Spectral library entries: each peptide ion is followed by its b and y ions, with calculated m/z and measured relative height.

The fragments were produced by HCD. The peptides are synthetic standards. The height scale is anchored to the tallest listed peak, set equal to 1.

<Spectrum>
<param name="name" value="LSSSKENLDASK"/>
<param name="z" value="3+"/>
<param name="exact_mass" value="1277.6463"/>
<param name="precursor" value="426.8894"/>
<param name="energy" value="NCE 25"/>
<mz_array>147.113 201.123 234.145 305.182 420.209 452.740 487.743 496.256 533.293 539.772 583.288 647.336 746.368 776.378 904.473</mz_array>
<intensity_array>0.030 0.090 0.040 0.070 0.050 0.060 0.010 0.090 0.020 0.540 1.000 0.030 0.010 0.070 0.020</intensity_array>
<annotation>"y1+" "b2+" "y2+" "y3+" "y4+" "y8++" "b9++" "y9++" "y5+" "y10++" "y11++" "y6+" "b7+" "y7+" "y8+"</annotation>
</Spectrum>

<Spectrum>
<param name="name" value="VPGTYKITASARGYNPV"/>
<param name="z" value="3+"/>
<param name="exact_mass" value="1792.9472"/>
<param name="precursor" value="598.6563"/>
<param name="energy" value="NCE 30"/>
<mz_array>197.128 215.139 329.182 355.198 518.261 545.301 623.351 638.854 646.356 705.368 733.394 759.440 776.405 790.415 799.420 838.941 847.947 863.437 934.474 1035.522 1148.606</mz_array>
<intensity_array>0.050 0.690 0.020 0.010 0.030 0.020 0.010 0.010 0.030 0.010 0.080 0.020 0.050 1.000 0.100 0.010 0.130 0.040 0.070 0.060 0.020</intensity_array>
<annotation>"b2+" "y2+" "y3+" "b4+" "b5+" "b11++" "b12++" "y12++" "b6+" "y6+" "b14++" "b7+" "y7+" "b15++" "y15++" "b16++" "y16++" "y8+" "y9+" "y10+" "y11+"</annotation>
</Spectrum>

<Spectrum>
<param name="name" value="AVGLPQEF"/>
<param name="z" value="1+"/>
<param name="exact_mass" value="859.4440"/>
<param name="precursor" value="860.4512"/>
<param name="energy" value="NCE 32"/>
<mz_array>166.086 171.113 228.134 295.129 341.218 423.187 438.271 520.240 566.330 695.372</mz_array>
<intensity_array>0.050 0.050 0.280 0.020 0.030 0.080 0.020 1.000 0.010 0.020</intensity_array>
<annotation>"y1+" "b2+" "b3+" "y2+" "b4+" "y3+" "b5+" "y4+" "b6+" "b7+"</annotation>
</Spectrum>

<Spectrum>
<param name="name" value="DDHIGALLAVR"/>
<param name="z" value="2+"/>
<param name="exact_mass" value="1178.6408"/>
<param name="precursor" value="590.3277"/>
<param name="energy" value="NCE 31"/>
<mz_array>175.119 274.187 345.224 368.120 458.309 475.301 481.204 532.814 538.226 571.393 609.263 642.430 699.451 722.347 812.535 835.431 906.468</mz_array>
<intensity_array>0.060 0.010 0.030 0.700 0.050 0.230 0.130 0.050 0.040 0.070 0.040 0.080 1.000 0.030 0.340 0.010 0.010</intensity_array>
<annotation>"y1+" "y2+" "y3+" "b3+" "y4+" "y9++" "b4+" "y10++" "b5+" "y5+" "b6+" "y6+" "y7+" "b7+" "y8+" "b8+" "b9+"</annotation>
</Spectrum>

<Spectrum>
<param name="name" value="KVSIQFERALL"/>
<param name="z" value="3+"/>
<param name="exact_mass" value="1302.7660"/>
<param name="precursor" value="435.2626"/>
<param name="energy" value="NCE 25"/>
<mz_array>132.102 228.171 245.186 278.676 315.203 374.721 428.287 438.751 472.324 494.782 530.301 556.345 586.843 601.367 703.414 748.435 876.494 1059.595</mz_array>
<intensity_array>0.750 0.070 0.080 0.160 0.090 0.090 0.530 0.020 0.200 0.080 0.530 0.210 0.790 0.430 0.030 1.000 0.020 0.020</intensity_array>
<annotation>"y1+" "b2+" "y2+" "b5++" "b3+" "y6++" "b4+" "y7++" "y4+" "b8++" "b9++" "b5+" "b10++" "y5+" "b6+" "y6+" "y7+" "b9+"</annotation>
</Spectrum>

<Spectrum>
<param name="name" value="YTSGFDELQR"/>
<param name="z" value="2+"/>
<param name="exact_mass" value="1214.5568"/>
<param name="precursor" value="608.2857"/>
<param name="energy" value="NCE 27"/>
<mz_array>175.119 265.118 303.178 404.203 409.172 416.262 476.230 526.754 545.304 556.240 660.331 807.400 864.421 951.453 1052.501</mz_array>
<intensity_array>0.070 0.410 0.060 0.040 0.020 0.080 0.080 0.070 0.120 0.010 0.250 0.120 0.260 1.000 0.160</intensity_array>
<annotation>"y1+" "b2+" "y2+" "y6++" "b4+" "y3+" "y8++" "y9++" "y4+" "b5+" "y5+" "y6+" "y7+" "y8+" "y9+"</annotation>
</Spectrum>

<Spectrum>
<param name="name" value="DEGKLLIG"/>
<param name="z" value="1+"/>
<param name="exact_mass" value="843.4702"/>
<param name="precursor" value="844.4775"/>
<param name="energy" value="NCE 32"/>
<mz_array>189.123 245.077 302.098 430.193 543.277 543.386 600.408 656.361 769.445</mz_array>
<intensity_array>0.030 0.150 0.070 0.360 1.000 0.040 0.040 0.950 0.270</intensity_array>
<annotation>"y2+" "b2+" "b3+" "b4+" "b5+" "y5+" "y6+" "b6+" "b7+"</annotation>
</Spectrum>